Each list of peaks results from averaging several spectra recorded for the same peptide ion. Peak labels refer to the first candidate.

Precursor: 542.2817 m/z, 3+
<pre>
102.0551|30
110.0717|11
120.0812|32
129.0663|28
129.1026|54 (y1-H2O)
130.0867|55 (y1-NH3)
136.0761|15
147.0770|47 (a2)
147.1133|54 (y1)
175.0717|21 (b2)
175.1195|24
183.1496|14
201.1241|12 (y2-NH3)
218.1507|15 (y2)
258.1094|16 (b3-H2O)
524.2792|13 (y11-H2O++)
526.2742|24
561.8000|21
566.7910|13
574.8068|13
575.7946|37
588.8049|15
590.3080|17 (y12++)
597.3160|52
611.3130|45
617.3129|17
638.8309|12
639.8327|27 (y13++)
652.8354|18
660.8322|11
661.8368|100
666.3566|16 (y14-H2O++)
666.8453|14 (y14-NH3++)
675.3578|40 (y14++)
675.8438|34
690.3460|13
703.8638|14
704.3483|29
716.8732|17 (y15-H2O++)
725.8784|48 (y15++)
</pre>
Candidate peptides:
1. SSTAVNLALALAAEGAK with a potassium ion in place of a proton (+37.956 Da); the site is not settled	90%
Protein: Iron-sulfur cluster carrier protein (mrp, P0AF08)
Protein positions: 122-138

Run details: Sample: Escherichia coli. Fragmentation mode: HCD.